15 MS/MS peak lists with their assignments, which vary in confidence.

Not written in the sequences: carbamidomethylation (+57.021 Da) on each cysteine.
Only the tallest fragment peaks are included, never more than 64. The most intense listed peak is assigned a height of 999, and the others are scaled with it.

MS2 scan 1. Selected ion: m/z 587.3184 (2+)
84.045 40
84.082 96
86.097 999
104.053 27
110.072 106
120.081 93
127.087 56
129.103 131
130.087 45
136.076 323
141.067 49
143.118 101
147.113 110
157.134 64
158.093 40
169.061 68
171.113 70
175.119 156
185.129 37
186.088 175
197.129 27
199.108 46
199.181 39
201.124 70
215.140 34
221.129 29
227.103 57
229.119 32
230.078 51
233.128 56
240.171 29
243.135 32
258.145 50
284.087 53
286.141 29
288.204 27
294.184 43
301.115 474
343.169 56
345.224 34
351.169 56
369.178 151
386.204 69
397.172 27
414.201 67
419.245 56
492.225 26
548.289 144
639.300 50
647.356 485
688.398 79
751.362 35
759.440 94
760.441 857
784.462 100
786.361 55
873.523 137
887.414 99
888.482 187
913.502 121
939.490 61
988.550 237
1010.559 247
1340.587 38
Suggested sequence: ANDIIVEMLR
Chance of being right: 99%
Modified residues: none; Molecular formula: C50H88N14O16S; Mass error: -0.1 ppm; Backbone bonds with an ion: 8 of 9; Source protein: Isoleucine--tRNA ligase (ileS, A0A7H8U9I7); Residues: 379-388; Residues whose order the peaks leave open: A1-N2
Fragment assignments: 86.10 is imm L/I, 760.44 is y(6), 647.36 is y(5), 301.12 is b(3), 988.55 is y(8), 186.09 is b(2), 175.12 is y(1), 548.29 is y(4), 873.52 is y(7), 201.12 is internal DI-CO, 386.20 is a(4), 169.06 is b(2)-NH3, 414.20 is b(4), 419.25 is y(3), 284.09 is b(3)-NH3, 230.08 is internal ND, 158.09 is a(2), 84.05 is imm E-H2O, 229.12 is internal DI, 288.20 is y(2), 397.17 is b(4)-NH3, 104.05 is imm M

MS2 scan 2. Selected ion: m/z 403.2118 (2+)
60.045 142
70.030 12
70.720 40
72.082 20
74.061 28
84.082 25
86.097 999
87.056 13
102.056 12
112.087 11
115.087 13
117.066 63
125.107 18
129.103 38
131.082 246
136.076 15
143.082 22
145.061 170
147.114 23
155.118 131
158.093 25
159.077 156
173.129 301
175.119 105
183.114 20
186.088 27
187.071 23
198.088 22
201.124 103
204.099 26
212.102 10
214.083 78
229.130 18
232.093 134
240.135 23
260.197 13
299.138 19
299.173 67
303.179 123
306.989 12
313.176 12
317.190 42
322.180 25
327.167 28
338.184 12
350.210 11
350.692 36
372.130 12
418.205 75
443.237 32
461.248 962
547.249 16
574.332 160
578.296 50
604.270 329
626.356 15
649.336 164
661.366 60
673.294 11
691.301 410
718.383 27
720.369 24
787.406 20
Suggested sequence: SGSIGSAAR
Chance of being right: 99%
Modified residues: none; Molecular formula: C31H56N12O13; Mass error: +0.1 ppm; Backbone bonds with an ion: 6 of 8; Residues whose order the peaks leave open: G5-S6
Fragment assignments: 86.10 is imm L/I, 461.25 is y(5), 173.13 is internal SI-CO, 131.08 is internal SA-CO, 145.06 is b(2), 574.33 is y(6), 159.08 is internal SA, 60.05 is a(1), 232.09 is b(3), 175.12 is y(1), 201.12 is internal SI, 214.08 is b(3)-H2O, 117.07 is a(2), 661.37 is y(7), 317.19 is y(3), 350.69 is y(8)-H2O++, 443.24 is y(5)-H2O, 327.17 is b(4)-H2O, 718.38 is y(8), 204.10 is a(3), 322.18 is y(7)-H2O++, 158.09 is y(1)-NH3, 143.08 is internal AA, 183.11 is internal SI-H2O, 229.13 is y(2)-NH3, 115.09 is internal AA-CO, 112.09 is imm R-NH3

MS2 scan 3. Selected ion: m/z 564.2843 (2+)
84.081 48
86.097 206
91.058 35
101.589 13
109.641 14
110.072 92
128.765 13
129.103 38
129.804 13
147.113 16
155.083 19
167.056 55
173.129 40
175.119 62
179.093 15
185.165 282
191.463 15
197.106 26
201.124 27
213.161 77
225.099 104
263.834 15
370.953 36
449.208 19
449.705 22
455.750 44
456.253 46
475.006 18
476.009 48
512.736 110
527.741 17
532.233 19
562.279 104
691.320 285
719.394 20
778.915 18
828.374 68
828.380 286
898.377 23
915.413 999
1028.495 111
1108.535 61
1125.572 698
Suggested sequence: VISHEQQMR
Chance of being right: 99%
Modified residues: none; Molecular formula: C46H78N16O15S; Mass error: -1.1 ppm; Backbone bonds with an ion: 6 of 8; Residues whose order the peaks leave open: Q6-M8
Fragment assignments: 915.41 is y(7), 828.38 is y(6), 691.32 is y(5), 185.17 is a(2), 86.10 is imm L/I, 1028.50 is y(8), 225.10 is internal SH, 562.28 is y(4), 110.07 is imm H, 213.16 is b(2), 175.12 is y(1), 173.13 is internal IS-CO, 201.12 is internal IS, 197.11 is internal SH-CO, 898.38 is y(7)-NH3, 449.21 is y(7)-H2O++

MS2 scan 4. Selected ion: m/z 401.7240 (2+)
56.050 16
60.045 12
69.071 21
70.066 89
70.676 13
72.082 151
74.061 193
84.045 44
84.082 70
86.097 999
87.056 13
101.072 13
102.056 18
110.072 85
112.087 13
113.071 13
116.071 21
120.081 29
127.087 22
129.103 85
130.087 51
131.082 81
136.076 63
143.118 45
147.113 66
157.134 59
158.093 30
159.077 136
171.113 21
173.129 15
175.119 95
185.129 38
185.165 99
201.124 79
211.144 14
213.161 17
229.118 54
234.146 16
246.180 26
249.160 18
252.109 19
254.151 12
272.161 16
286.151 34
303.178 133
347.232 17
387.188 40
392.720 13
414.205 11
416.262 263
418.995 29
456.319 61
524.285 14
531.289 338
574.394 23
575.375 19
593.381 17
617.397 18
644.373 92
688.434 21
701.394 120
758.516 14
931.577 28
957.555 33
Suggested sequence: TGLDIGAR
Chance of being right: 99%
Modified residues: none; Molecular formula: C33H59N11O12; Mass error: -1.3 ppm; Backbone bonds with an ion: 6 of 7; Source protein: Ribosomal RNA large subunit methyltransferase G (rlmG, A0A144FWY2); Residues: 211-218; Residues whose order the peaks leave open: G6-A7
Fragment assignments: 86.10 is imm L/I, 531.29 is y(5), 416.26 is y(4), 74.06 is a(1), 159.08 is b(2), 303.18 is y(3), 701.39 is y(7), 175.12 is y(1), 644.37 is y(6), 131.08 is a(2), 201.12 is internal LD-CO, 229.12 is internal LD, 143.12 is internal GL-CO, 387.19 is b(4), 286.15 is y(3)-NH3, 158.09 is y(1)-NH3, 171.11 is internal GL, 272.16 is b(3), 112.09 is imm R-NH3, 392.72 is p-H2O++, 254.15 is b(3)-H2O

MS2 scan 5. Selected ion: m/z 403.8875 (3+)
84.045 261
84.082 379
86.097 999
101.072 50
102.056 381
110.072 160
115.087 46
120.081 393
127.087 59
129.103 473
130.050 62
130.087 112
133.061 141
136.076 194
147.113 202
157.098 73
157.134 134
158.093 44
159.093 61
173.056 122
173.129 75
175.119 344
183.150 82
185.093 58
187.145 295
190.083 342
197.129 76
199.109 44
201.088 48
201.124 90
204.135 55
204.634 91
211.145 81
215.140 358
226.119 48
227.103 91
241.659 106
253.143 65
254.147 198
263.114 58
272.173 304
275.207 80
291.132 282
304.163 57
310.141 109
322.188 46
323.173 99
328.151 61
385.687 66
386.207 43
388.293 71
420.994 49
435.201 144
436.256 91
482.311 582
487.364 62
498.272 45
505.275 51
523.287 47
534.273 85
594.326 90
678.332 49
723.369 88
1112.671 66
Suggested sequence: ISPETAEPIPR
Chance of being right: 90%
Modified residues: none; Molecular formula: C53H88N14O18; Mass error: +0.5 ppm; Backbone bonds with an ion: 4 of 10; Source protein: Poly(A) polymerase I (pcnB, A0A4Q2EAC4); Residues: 232-242; Residues whose order the peaks leave open: I1-S2, P3-E7, P8-I9
Fragment assignments: 86.10 is imm L/I, 482.31 is y(4), 102.06 is imm E, 175.12 is y(1), 272.17 is y(2), 84.05 is imm E-H2O, 310.14 is internal PET-H2O, 241.66 is y(4)++, 594.33 is y(5)-NH3, 201.12 is b(2), 173.13 is a(2), 328.15 is internal PET, 505.28 is y(9)++, 158.09 is y(1)-NH3

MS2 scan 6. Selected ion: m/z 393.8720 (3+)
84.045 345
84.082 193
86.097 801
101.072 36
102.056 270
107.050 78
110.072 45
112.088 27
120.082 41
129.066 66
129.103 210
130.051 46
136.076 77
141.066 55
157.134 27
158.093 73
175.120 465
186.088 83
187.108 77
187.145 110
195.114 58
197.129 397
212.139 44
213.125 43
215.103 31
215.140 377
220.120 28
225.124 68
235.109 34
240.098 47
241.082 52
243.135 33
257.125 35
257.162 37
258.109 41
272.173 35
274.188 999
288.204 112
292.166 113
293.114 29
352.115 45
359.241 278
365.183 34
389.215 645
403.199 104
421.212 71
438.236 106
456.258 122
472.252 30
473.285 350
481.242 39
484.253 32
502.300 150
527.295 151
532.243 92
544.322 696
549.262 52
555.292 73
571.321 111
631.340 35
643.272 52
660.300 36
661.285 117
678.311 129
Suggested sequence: KYEQEIDVR
Chance of being right: 99%
Modified residues: none; Molecular formula: C51H82N14O18; Mass error: +0.9 ppm; Backbone bonds with an ion: 7 of 8; Residues whose order the peaks leave open: K1-Y2
Fragment assignments: 274.19 is y(2), 86.10 is imm L/I, 389.22 is y(3), 175.12 is y(1), 215.14 is internal EI-CO, 84.05 is imm E-H2O, 102.06 is imm E, 84.08 is imm K-NH3, 502.30 is y(4), 678.31 is b(5), 661.29 is b(5)-NH3, 292.17 is b(2), 403.20 is b(3)-H2O, 532.24 is b(4)-NH3, 136.08 is imm Y, 187.11 is internal DV-CO, 158.09 is y(1)-NH3, 421.21 is b(3), 225.12 is internal EI-H2O, 195.11 is y(3)++, 549.26 is b(4), 240.10 is internal EQ-H2O, 258.11 is internal EQ, 257.16 is y(2)-NH3, 101.07 is imm Q, 660.30 is b(5)-H2O, 631.34 is y(5), 243.14 is internal EI, 215.10 is internal DV, 293.11 is internal YE, 112.09 is imm R-NH3

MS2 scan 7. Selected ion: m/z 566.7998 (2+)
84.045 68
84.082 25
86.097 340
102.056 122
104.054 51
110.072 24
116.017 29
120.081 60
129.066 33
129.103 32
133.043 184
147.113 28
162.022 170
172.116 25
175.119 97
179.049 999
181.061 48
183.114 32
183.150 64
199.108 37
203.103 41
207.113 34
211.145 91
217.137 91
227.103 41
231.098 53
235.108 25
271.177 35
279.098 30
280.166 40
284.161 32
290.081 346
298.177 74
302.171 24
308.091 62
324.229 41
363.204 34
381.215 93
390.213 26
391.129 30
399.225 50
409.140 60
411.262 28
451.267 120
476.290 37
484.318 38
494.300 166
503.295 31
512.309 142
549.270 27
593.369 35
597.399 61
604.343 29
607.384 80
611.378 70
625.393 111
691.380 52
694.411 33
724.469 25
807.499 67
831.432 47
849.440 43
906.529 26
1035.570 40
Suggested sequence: LPLSTIVTEC
Chance of being right: 99%
Modified residues: only the fixed ones; Molecular formula: C49H85N11O17S; Mass error: +0.4 ppm; Backbone bonds with an ion: 8 of 9; Residues whose order the peaks leave open: L1-P2
Fragment assignments: 179.05 is y(1), 290.08 is y(2)-H2O, 86.10 is imm L/I, 133.04 is imm C(cam), 494.30 is b(5)-H2O, 512.31 is b(5), 102.06 is imm E, 625.39 is b(6), 211.15 is b(2), 607.38 is b(6)-H2O, 298.18 is internal PLS, 611.38 is internal PLSTIV, 84.05 is imm E-H2O, 807.50 is b(8)-H2O, 183.15 is a(2), 308.09 is y(2), 597.40 is a(6), 409.14 is y(3), 231.10 is internal TE, 399.23 is internal PLST, 203.10 is internal TE-CO, 324.23 is b(3), 280.17 is internal PLS-H2O, 484.32 is a(5), 284.16 is internal LST-H2O, 391.13 is y(3)-H2O, 411.26 is b(4), 302.17 is internal LST

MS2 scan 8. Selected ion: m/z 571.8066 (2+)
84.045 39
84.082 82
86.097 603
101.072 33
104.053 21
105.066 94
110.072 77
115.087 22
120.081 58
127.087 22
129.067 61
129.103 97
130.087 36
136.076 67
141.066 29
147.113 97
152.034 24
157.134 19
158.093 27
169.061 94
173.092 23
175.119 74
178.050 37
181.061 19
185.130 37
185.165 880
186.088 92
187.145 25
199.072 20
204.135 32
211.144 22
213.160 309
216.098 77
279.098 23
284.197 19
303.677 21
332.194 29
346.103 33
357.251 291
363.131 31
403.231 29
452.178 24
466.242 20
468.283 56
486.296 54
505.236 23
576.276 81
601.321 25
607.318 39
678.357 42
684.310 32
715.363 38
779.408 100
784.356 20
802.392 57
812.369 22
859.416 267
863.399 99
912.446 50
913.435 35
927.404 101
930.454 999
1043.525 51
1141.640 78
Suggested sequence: VIAGSNDEPLK
Chance of being right: 99%
Modified residues: none; Molecular formula: C49H83N13O18; Mass error: +0.7 ppm; Backbone bonds with an ion: 8 of 10; Source protein: Bacteriophage Mx8 p63 C-terminal domain-containing protein (HWQ14_15455, A0A7H8UHE4); Residues: 46-56; Residues whose order the peaks leave open: V1-I2, P9-L10
Fragment assignments: 930.45 is y(9), 185.17 is a(2), 86.10 is imm L/I, 213.16 is b(2), 357.25 is y(3), 859.42 is y(8), 129.10 is y(1)-H2O, 147.11 is y(1), 84.08 is imm K-NH3, 216.10 is internal AGS, 129.07 is internal AG, 802.39 is y(7), 468.28 is y(4)-H2O, 486.30 is y(4), 912.45 is y(9)-H2O, 84.05 is imm E-H2O, 715.36 is y(6), 185.13 is internal IA, 130.09 is y(1)-NH3, 913.44 is y(9)-NH3, 101.07 is internal AG-CO, 601.32 is y(5), 211.14 is internal PL, 157.13 is internal IA-CO, 284.20 is b(3)

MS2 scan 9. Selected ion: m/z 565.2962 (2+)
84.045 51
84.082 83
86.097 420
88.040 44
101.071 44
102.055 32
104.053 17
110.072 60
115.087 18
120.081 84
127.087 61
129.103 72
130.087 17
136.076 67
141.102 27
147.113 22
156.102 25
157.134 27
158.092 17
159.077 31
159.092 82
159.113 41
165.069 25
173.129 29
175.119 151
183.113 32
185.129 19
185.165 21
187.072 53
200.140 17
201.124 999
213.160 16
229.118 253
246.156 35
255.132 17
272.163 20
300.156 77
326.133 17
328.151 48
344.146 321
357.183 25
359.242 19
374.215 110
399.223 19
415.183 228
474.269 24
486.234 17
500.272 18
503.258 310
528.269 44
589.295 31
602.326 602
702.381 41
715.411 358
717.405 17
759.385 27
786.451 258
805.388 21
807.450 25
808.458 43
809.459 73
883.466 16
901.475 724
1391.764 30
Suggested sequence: DIDALVEQAR
Chance of being right: 99%
Modified residues: none; Molecular formula: C47H80N14O18; Mass error: +0.3 ppm; Backbone bonds with an ion: 8 of 9; Residues whose order the peaks leave open: D1-I2
Fragment assignments: 201.12 is a(2), 901.48 is y(8), 602.33 is y(5), 86.10 is imm L/I, 715.41 is y(6), 344.15 is b(3), 503.26 is y(4), 786.45 is y(7), 229.12 is b(2), 415.18 is b(4), 175.12 is y(1), 374.22 is y(3), 300.16 is internal IDA, 187.07 is internal DA, 84.05 is imm E-H2O, 101.07 is imm Q, 528.27 is b(5), 88.04 is a(1), 246.16 is y(2), 102.06 is imm E, 159.08 is internal DA-CO, 157.13 is internal AL-CO, 185.17 is internal LV-CO, 185.13 is internal AL, 399.22 is internal DALV, 500.27 is a(5), 158.09 is y(1)-NH3, 486.23 is y(4)-NH3, 326.13 is b(3)-H2O, 213.16 is internal LV, 883.47 is y(8)-H2O

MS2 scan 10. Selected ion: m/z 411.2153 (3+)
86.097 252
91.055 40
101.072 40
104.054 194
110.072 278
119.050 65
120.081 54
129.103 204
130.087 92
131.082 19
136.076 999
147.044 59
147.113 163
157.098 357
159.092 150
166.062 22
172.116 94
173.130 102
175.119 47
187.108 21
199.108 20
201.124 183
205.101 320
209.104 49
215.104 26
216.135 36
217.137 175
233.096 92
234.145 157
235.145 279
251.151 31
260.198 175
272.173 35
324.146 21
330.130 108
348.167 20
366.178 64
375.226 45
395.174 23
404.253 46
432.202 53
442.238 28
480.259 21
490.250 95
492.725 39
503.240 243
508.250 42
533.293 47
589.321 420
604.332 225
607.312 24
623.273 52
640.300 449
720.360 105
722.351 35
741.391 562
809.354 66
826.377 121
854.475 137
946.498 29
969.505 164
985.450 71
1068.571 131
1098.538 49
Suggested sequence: YVDIHAEGISK
Chance of being right: 99%
Modified residues: none; Molecular formula: C55H86N14O18; Mass error: -0.3 ppm; Backbone bonds with an ion: 9 of 10; Source protein: GrxA family glutaredoxin (HWQ14_20135, A0A4Q4AFN4); Residues: 35-45; Residues whose order the peaks leave open: G8-I9
Fragment assignments: 136.08 is imm Y, 741.39 is y(7), 235.15 is a(2), 110.07 is imm H, 86.10 is imm L/I, 604.33 is y(6), 129.10 is y(1)-H2O, 201.12 is internal IS, 969.51 is y(9), 147.11 is y(1), 234.15 is y(2), 854.48 is y(8), 1068.57 is y(10), 173.13 is internal IS-CO, 130.09 is y(1)-NH3, 366.18 is internal DIH, 209.10 is internal HA, 533.29 is y(5), 404.25 is y(4), 216.14 is y(2)-H2O, 251.15 is internal IH, 215.10 is internal VD, 187.11 is internal VD-CO

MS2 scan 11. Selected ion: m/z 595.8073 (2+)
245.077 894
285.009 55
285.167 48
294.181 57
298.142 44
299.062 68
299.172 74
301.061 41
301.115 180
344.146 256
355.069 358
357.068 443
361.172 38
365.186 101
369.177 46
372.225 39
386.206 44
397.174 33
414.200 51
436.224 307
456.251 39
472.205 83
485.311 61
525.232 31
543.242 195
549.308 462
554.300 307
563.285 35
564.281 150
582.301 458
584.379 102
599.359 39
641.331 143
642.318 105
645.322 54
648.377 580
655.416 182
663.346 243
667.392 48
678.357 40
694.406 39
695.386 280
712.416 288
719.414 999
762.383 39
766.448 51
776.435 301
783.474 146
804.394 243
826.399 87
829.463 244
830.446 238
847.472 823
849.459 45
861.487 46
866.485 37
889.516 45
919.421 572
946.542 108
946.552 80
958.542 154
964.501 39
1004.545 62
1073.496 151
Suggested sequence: DEVQAVIAM[Oxidation]AK
Chance of being right: 99%
Modified residues: oxidation on M9; Molecular formula: C50H87N13O18S; Mass error: -1.0 ppm; Backbone bonds with an ion: 7 of 10; Source protein: Putative 4-hydroxy-4-methyl-2-oxoglutarate aldolase (HWQ14_06315, A0A7H8UD24); Residues: 181-191; Residues whose order the peaks leave open: D1-E2, M9-K11
Fragment assignments: 719.41 is y(7), 245.08 is b(2), 847.47 is y(8), 648.38 is y(6), 549.31 is y(5), 436.22 is y(4), 344.15 is b(3), 830.45 is y(8)-NH3, 543.24 is b(5), 655.42 is y(7)-CH4SO, 783.47 is y(8)-CH4SO, 946.54 is y(9), 584.38 is y(6)-CH4SO, 365.19 is y(3), 472.21 is b(4), 299.17 is internal VQA, 485.31 is y(5)-CH4SO, 372.23 is y(4)-CH4SO, 525.23 is b(5)-H2O

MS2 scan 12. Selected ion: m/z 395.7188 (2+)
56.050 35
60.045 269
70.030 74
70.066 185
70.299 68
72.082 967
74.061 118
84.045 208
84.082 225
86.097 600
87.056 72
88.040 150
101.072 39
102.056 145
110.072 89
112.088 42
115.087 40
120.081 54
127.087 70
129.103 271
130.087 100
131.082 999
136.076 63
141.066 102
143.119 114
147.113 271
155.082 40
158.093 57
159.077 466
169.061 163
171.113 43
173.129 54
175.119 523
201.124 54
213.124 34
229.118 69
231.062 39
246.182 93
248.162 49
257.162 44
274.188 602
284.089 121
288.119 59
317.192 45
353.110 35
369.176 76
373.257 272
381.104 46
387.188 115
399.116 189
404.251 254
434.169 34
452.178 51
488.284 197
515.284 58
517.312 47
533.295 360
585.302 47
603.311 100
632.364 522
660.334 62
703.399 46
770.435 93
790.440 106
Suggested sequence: SAVESAVK
Chance of being right: 99%
Modified residues: none; Molecular formula: C33H59N9O13; Mass error: -0.2 ppm; Backbone bonds with an ion: 6 of 7; Residues whose order the peaks leave open: S5-A6
Fragment assignments: 131.08 is a(2), 72.08 is imm V, 632.36 is y(6), 159.08 is b(2), 533.30 is y(5), 147.11 is y(1), 129.10 is y(1)-H2O, 60.05 is a(1), 404.25 is y(4), 84.08 is imm K-NH3, 84.05 is imm E-H2O, 102.06 is imm E, 387.19 is b(4), 143.12 is internal AV-CO, 141.07 is b(2)-H2O, 130.09 is y(1)-NH3, 246.18 is y(2), 369.18 is b(4)-H2O, 229.12 is internal VE, 288.12 is internal ESA, 515.28 is y(5)-H2O, 201.12 is internal VE-CO, 703.40 is y(7), 171.11 is internal AV

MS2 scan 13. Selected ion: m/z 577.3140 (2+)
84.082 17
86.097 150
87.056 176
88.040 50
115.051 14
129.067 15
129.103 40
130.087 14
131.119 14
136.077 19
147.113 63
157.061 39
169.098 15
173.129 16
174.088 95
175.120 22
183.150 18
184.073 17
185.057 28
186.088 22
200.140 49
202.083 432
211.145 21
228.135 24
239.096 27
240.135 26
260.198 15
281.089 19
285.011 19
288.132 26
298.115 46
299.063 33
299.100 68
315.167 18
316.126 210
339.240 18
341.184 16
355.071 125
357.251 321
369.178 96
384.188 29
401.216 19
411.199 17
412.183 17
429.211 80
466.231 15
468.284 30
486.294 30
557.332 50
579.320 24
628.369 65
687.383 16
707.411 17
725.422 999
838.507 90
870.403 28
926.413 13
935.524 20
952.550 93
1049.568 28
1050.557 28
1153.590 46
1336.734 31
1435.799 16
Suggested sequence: NSNLPAAEPLK
Chance of being right: 99%
Modified residues: none; Molecular formula: C50H84N14O17; Mass error: -0.4 ppm; Backbone bonds with an ion: 9 of 10; Residues whose order the peaks leave open: N1-S2
Fragment assignments: 725.42 is y(7), 202.08 is b(2), 357.25 is y(3), 316.13 is b(3), 87.06 is a(1), 86.10 is imm L/I, 369.18 is internal PAAE, 174.09 is a(2), 952.55 is y(9), 838.51 is y(8), 429.21 is b(4), 299.10 is b(3)-NH3, 628.37 is y(6), 147.11 is y(1), 557.33 is y(5), 200.14 is internal NL-CO, 298.12 is b(3)-H2O, 129.10 is y(1)-H2O, 468.28 is y(4)-H2O, 486.29 is y(4), 185.06 is b(2)-NH3, 288.13 is a(3), 240.14 is internal PAA, 579.32 is internal PAAEPL, 228.14 is internal NL, 211.15 is internal LP, 935.52 is y(9)-NH3, 401.22 is a(4), 183.15 is internal LP-CO, 315.17 is internal SNL, 339.24 is y(3)-H2O, 184.07 is b(2)-H2O, 412.18 is b(4)-NH3, 84.08 is imm K-NH3, 411.20 is b(4)-H2O, 707.41 is y(7)-H2O, 169.10 is internal PA, 466.23 is internal PAAEP, 260.20 is y(2), 130.09 is y(1)-NH3

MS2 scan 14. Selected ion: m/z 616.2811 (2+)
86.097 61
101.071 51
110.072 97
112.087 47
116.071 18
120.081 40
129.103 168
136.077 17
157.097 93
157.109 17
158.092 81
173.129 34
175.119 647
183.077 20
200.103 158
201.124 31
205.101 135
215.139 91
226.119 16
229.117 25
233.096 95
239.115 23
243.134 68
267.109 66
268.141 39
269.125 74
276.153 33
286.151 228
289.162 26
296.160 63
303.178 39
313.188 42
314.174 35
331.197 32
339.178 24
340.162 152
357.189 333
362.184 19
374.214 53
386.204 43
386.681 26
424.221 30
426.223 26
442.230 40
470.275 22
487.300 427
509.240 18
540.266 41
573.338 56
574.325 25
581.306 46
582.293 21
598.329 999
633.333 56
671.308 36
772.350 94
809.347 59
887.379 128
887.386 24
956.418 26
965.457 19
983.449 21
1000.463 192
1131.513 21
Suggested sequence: HELEANDFKE
Chance of being right: 90%
Modified residues: none; Molecular formula: C53H78N14O20; Mass error: -3.3 ppm; Backbone bonds with an ion: 4 of 9; Residues whose order the peaks leave open: H1-E2, L3-E4, A5-D7, K9-E10
Fragment assignments: 110.07 is imm H, 267.11 is b(2), 86.10 is imm L/I, 809.35 is b(7), 120.08 is imm F, 276.15 is y(2), 956.42 is b(8), 239.12 is a(2), 362.18 is b(3)-H2O, 965.46 is y(8), 509.24 is b(4)

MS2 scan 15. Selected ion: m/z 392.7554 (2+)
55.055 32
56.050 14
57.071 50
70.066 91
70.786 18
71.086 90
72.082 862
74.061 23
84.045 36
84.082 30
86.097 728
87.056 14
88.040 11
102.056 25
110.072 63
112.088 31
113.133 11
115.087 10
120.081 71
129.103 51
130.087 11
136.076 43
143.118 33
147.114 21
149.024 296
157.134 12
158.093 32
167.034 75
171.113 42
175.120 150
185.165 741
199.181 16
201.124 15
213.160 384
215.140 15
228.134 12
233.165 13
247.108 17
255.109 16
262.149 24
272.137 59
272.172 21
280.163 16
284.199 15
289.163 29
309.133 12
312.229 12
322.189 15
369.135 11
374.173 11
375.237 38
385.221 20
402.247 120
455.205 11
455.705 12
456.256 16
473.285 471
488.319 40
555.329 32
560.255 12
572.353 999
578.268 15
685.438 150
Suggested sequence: VLVALNR
Chance of being right: 65%
Also possible: VLVAINR (35%)
Leucine and isoleucine cannot be told apart here.
Fragment assignments, assuming the first: 572.35 is y(5), 72.08 is imm V, 185.17 is a(2), 86.10 is imm L/I, 473.29 is y(4), 213.16 is b(2), 175.12 is y(1), 685.44 is y(6), 402.25 is y(3), 272.14 is y(2)-NH3, 171.11 is internal VA, 143.12 is internal VA-CO, 555.33 is y(5)-NH3, 158.09 is y(1)-NH3, 112.09 is imm R-NH3, 289.16 is y(2), 385.22 is y(3)-NH3, 456.26 is y(4)-NH3, 284.20 is internal LVA, 87.06 is imm N, 312.23 is b(3), 228.13 is internal LN

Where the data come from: The sample originates from Enterobacter cloacae. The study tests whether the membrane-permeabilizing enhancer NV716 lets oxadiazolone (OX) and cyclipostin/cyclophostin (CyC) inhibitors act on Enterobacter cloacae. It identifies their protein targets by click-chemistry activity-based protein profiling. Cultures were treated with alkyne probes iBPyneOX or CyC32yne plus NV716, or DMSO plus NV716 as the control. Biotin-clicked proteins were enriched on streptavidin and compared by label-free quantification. Proteolysis was carried out with trypsin. MS instrument: Q Exactive Plus. Where isotope peaks gave a fragment's charge, it was converted to its singly charged m/z.